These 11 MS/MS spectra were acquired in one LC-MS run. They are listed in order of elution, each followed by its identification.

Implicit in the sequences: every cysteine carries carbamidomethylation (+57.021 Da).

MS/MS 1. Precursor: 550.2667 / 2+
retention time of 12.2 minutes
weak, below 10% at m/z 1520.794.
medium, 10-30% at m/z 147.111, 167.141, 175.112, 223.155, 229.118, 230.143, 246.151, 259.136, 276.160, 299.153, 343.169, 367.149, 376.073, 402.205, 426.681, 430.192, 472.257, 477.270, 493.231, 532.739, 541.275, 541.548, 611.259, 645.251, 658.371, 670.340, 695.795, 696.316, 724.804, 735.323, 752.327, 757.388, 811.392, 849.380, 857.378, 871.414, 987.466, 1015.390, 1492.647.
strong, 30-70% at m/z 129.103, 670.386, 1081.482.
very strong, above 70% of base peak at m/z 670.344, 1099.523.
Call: LDNSPTPEAR (90%)
Modifications: none; Share of listed intensity explained: 26%; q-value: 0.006; Measured neutral mass: 1098.519 Da
Identified fragments: 229.118: b2, 430.192: b4, 472.257: y4, 541.275: prec-18^2+, 611.259: b6-17, 670.344: y6, 757.388: y7, 871.414: y8

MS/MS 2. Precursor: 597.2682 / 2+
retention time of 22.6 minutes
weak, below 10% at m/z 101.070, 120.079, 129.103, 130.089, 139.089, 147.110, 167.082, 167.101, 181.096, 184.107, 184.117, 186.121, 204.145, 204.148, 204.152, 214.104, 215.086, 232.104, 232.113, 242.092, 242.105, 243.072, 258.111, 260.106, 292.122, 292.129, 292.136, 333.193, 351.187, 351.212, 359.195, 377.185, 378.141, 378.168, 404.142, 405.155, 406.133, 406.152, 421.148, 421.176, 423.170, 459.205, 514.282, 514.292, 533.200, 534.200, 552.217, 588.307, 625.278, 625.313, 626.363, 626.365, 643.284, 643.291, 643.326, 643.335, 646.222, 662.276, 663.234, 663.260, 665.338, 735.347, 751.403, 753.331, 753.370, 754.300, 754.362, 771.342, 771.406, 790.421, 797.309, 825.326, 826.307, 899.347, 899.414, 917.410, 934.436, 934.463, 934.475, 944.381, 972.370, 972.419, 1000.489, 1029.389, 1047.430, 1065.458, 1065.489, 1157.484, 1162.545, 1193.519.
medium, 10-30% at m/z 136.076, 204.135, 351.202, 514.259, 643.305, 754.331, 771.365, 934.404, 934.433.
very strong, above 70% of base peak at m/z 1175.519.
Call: QMYQEYFGK (99%)
Modifications: none; Share of listed intensity explained: 40%; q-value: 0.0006; Measured neutral mass: 1192.522 Da
Identified fragments: 101.070: a1, 120.079: immonium F, 129.103: y1-18, 136.076: immonium Y, 147.110: y1, 204.135: y2, 232.113: a2, 242.092: b2-18, 260.106: b2, 333.193: y3-18, 351.202: y3, 377.185: y6-18^2+, 405.155: b3-18, 423.170: b3, 459.205: y7-17^2+, 514.259: y4, 534.200: b4-17, 643.305: y5, 663.234: b5-17, 753.370: y6-18, 754.331: y6-17, 771.365: y6, 825.326: b6-18, 826.307: b6-17, 917.410: y7-17, 934.433: y7, 1047.430: b8, 1065.458: y8

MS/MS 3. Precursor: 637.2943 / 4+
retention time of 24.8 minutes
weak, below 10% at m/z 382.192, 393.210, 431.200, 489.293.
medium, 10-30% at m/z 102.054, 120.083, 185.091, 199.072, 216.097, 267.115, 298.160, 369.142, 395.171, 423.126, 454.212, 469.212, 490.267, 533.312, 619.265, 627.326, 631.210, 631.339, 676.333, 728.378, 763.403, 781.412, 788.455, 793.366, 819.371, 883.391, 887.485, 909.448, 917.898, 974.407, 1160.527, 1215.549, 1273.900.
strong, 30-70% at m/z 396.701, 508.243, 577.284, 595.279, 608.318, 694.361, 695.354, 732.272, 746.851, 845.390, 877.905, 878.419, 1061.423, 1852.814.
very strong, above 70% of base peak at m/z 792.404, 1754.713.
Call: HEQLSVSEITHACFDPSSQM[Oxidation]VK (90%)
Modifications: oxidation on M20; Share of listed intensity explained: 47%; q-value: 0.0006; Measured neutral mass: 2545.148 Da
Identified fragments: 120.083: immonium F, 185.091: internal PS, 216.097: internal SQ, 382.192: b7-18^2+, 393.210: y3, 395.171: b3, 396.701: y7^2+, 454.212: y8^2+, 508.243: b4, 577.284: b5-18, 595.279: b5, 608.318: y5, 676.333: b6-18, 694.361: b6, 746.851: b13^2+, 792.404: y7, 877.905: b15^2+, 883.391: y15^2+, 917.898: b16-17^2+, 1852.814: y16

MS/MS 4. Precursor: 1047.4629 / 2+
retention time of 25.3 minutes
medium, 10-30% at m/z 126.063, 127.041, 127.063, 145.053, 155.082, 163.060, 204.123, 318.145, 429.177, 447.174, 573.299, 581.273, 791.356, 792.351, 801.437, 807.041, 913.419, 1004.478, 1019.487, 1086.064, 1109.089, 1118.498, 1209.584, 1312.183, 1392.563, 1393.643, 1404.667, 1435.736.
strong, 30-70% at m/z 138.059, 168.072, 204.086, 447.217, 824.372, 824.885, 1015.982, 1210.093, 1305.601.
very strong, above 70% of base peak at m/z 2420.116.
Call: GPYEPM[Oxidation]VWDSDVEAQAQR (90%)
Modifications: oxidation on M6; Share of listed intensity explained: 16%; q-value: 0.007; Measured neutral mass: 2092.911 Da
Identified fragments: 155.082: b2, 318.145: b3, 429.177: b4-18, 801.437: y7, 824.372: y14^2+, 1118.498: y10, 1392.563: b12

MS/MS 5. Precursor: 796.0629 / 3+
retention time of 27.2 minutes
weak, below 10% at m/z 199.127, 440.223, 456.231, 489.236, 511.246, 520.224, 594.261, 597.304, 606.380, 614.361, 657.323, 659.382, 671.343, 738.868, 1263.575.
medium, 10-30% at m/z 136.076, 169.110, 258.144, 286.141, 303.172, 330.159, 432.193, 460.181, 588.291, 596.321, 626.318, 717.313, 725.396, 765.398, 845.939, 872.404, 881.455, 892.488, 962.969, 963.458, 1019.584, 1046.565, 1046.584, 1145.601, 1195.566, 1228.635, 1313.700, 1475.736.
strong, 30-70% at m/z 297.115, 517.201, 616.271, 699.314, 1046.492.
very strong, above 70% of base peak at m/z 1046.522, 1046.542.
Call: [Gln->pyro-Glu]-QQGYGVTIDQPAVPGQGQYIQR (90%)
Modifications: cyclisation to pyroglutamate on the N-terminus; Share of listed intensity explained: 38%; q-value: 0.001; Measured neutral mass: 2385.167 Da
Identified fragments: 136.076: immonium Y, 258.144: internal GVT, 297.115: b3, 303.172: y2, 460.181: b4, 517.201: b5, 616.271: b6, 699.314: b7-18, 717.313: b7, 1046.542: y9, 1145.601: y10, 1313.700: y12

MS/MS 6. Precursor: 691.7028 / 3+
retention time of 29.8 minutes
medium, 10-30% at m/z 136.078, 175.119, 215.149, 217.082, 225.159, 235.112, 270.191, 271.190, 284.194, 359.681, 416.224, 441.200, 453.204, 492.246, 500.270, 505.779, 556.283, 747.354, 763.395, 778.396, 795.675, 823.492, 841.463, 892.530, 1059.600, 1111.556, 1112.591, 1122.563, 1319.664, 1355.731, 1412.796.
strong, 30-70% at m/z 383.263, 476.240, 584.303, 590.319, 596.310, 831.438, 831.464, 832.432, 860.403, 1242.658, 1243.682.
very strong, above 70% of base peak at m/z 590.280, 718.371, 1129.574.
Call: VGIIGGSGLSSSNILQNATER (90%)
Modifications: none; Share of listed intensity explained: 38%; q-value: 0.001; Measured neutral mass: 2072.087 Da
Identified fragments: 175.119: y1, 284.194: internal GII, 359.681: y6^2+, 383.263: b4, 416.224: y7^2+, 476.240: y4, 590.280: y5, 831.438: y7, 841.463: b10, 1111.556: b13-18, 1129.574: b13, 1242.658: b14, 1319.664: y12, 1355.731: b15

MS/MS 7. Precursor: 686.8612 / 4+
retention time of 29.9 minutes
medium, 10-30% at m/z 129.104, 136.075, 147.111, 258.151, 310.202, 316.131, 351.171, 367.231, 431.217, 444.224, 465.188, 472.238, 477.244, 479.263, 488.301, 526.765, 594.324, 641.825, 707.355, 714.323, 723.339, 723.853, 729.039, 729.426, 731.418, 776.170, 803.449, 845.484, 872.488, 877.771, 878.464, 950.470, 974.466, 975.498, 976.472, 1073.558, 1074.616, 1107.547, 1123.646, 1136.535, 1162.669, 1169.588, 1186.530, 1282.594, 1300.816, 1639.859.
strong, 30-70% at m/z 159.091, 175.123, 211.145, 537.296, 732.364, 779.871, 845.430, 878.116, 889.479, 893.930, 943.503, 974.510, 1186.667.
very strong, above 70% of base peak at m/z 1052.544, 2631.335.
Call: IPGLVNHNLEVLYTEYSANKDVQK (90%)
Modifications: none; Share of listed intensity explained: 39%; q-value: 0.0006; Measured neutral mass: 2743.416 Da
Identified fragments: 136.075: immonium Y, 147.111: y1, 211.145: b2, 367.231: internal PGLV, 472.238: y4-17, 526.765: y9^2+, 641.825: y11^2+, 723.339: y12^2+, 731.418: b7, 845.430: y22^3+, 877.771: y23^3+, 889.479: y8, 893.930: y15^2+, 950.470: y16^2+, 1052.544: y9, 1186.667: b11, 1639.859: y14-18, 2631.335: y23

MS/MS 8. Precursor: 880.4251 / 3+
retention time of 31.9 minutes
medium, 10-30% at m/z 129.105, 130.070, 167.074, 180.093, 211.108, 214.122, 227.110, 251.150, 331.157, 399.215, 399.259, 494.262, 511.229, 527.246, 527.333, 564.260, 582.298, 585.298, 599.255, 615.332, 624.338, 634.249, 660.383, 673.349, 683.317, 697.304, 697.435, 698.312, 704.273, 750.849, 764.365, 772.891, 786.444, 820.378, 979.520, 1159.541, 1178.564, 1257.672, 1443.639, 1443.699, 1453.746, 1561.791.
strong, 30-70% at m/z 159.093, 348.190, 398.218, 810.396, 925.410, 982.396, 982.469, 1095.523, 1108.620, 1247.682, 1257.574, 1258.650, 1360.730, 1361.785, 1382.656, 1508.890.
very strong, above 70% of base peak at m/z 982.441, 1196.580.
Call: LSTAIYHEDQVWTLGDLDAYSNK (90%)
Modifications: none; Share of listed intensity explained: 36%; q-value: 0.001; Measured neutral mass: 2638.253 Da
Identified fragments: 159.093: immonium W, 331.157: y3-17, 348.190: y3, 582.298: y5, 683.317: y12-17^2+, 697.304: y6, 764.365: b13-17^2+, 810.396: y7, 925.410: y8, 982.441: y9, 1095.523: y10, 1178.564: y11-18, 1196.580: y11, 1382.656: y12, 1443.699: b12

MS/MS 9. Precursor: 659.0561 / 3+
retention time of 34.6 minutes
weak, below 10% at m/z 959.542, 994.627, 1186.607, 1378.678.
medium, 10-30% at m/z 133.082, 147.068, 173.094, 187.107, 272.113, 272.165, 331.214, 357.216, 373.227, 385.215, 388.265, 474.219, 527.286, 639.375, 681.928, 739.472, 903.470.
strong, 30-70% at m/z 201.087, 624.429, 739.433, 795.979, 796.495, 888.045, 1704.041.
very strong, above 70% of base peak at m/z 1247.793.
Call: AEALLDDPRPNLLIIIAK (90%)
Modifications: none; Share of listed intensity explained: 42%; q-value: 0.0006; Measured neutral mass: 1974.146 Da
Identified fragments: 173.094: a2, 201.087: b2, 385.215: b4, 681.928: y12^2+, 739.433: y13^2+, 795.979: y14^2+, 888.045: y16^2+, 1704.041: y15

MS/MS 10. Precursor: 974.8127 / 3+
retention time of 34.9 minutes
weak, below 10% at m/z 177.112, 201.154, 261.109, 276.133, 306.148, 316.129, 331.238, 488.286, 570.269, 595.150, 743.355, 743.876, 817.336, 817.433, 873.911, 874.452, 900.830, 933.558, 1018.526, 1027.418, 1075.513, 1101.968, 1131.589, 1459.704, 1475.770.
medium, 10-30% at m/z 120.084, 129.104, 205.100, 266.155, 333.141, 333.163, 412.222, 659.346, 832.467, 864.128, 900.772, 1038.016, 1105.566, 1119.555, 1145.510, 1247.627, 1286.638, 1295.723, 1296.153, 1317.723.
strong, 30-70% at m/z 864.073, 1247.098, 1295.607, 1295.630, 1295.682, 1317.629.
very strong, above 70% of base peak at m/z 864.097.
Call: FGQPPASYWDQTVKPDSWPLTAFQR (90%)
Modifications: none; Share of listed intensity explained: 37%; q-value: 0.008; Measured neutral mass: 2921.416 Da
Identified fragments: 205.100: b2, 316.129: b3-17, 659.346: y11^2+, 832.467: y7, 864.097: y22^3+, 1038.016: y17^2+, 1105.566: y9, 1119.555: y18^2+, 1247.098: y21^2+, 1286.638: y22-18^2+, 1295.630: y22^2+

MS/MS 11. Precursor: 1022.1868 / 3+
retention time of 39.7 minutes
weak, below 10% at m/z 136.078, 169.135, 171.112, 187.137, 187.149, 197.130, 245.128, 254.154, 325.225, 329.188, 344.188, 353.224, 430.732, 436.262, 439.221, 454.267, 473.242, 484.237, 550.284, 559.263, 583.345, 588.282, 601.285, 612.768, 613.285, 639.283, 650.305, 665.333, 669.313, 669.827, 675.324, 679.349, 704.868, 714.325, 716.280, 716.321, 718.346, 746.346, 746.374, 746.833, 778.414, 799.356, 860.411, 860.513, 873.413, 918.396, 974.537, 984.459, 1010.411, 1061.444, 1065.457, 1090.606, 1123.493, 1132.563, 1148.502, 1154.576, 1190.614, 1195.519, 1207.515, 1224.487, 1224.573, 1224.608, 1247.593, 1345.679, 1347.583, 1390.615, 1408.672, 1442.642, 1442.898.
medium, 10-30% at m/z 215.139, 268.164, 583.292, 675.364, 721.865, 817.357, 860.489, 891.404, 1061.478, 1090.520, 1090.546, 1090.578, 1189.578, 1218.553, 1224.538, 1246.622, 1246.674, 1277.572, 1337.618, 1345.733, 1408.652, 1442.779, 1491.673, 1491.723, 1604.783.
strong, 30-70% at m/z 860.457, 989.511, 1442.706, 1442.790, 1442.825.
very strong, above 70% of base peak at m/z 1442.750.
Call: TIEEGADTPFYLATLPVGVTEPVNEFVR (99%)
Modifications: none; Share of listed intensity explained: 36%; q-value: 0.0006; Measured neutral mass: 3063.539 Da
Identified fragments: 136.078: immonium Y, 197.130: b2-18, 215.139: b2, 344.188: b3, 430.732: y7^2+, 454.267: internal PVGVT, 601.285: b6, 716.321: b7, 746.374: y6-17, 778.414: y14^2+, 799.356: b8-18, 817.357: b8, 860.457: y7, 989.511: y8, 1061.478: b10, 1090.546: y9, 1224.538: b11, 1246.622: y11, 1337.618: b12, 1345.733: y12, 1408.672: b13, 1442.750: y13, 1491.723: b14-18, 1604.783: b15-18

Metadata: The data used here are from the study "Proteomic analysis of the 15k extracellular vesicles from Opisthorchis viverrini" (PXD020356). Sampled organism(s): Opisthorchis viverrini. The study characterises the proteome of the larger extracellular vesicles (microvesicles pelleting at 15,000 g) released by the liver fluke Opisthorchis viverrini. Vesicles were split into surface-exposed peptides, luminal cargo and membrane-associated proteins, and each fraction was analysed by LC-MS/MS. Sample conditions: material: extracellular vesicles pelleting at 15,000 g (microvesicles); extract: EV cargo (luminal) proteins. For digestion, trypsin was used. Data acquired on TripleTOF 6600.